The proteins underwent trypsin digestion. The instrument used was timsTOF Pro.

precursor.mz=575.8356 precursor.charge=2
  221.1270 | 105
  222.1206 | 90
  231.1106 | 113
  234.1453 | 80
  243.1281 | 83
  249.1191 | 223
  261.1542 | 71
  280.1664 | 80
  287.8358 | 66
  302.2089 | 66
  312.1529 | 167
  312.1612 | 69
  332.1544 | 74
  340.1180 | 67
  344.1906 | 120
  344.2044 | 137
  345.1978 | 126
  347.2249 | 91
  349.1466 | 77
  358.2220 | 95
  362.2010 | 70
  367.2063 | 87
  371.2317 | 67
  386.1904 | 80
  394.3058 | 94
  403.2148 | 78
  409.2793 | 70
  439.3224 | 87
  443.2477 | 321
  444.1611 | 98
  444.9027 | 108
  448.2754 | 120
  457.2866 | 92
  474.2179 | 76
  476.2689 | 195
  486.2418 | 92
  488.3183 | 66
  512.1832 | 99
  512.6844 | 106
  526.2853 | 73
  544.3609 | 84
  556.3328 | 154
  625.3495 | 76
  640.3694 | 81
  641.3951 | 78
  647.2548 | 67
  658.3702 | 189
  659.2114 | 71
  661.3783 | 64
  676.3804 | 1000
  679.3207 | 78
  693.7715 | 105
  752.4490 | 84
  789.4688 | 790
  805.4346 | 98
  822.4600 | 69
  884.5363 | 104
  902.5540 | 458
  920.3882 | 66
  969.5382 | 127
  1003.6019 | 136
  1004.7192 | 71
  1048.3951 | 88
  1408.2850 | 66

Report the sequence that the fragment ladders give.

For precursor m/z 575.8356 and charge 2+: neutral mass 1149.657 Da.

y ladder from the C-terminus, baseline water + proton = 19.018:
y2 234.1453: +215.1275 = possibly K + S
y3 347.2249: +113.0796 = L/I
y4 476.2689: +129.0440 = E
y6 676.3804: +200.1115 = possibly L/I + S, or T + V
y7 789.4688: +113.0884 = L/I
y8 902.5540: +113.0852 = L/I
y9 1003.6019: +101.0479 = T
Last y ion to whole peptide (MH+): 147.06 = F

Start at 1.007 (a proton) and follow the b series from the N-terminus:
b2 249.1191: +248.1118 = possibly F + T
b3 362.2010: +113.0819 = L/I

That gives FTLL[200.1115]EL[215.1275]; these steps do not settle the rest. Leu and Ile weigh the same, so both are written L.

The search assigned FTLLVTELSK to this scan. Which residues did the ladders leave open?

Gap 200.1115 -> VT (200.116)
Gap 215.1275 -> SK (215.127)
The peptide's calculated mass is 1149.665 Da.

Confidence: 99%
Peak annotations: 234.1453 -> y2; 347.2249 -> y3; 476.2689 -> y4; 676.3804 -> y6; 789.4688 -> y7; 902.5540 -> y8; 1003.6019 -> y9; 249.1191 -> b2; 362.2010 -> b3; 658.3702 -> y6-18; 884.5363 -> y8-18; 231.1106 -> b2-18; 344.1906 -> b3-18; 457.2866 -> b4-18; 221.1270 -> a2; 443.2477 -> int. LVTE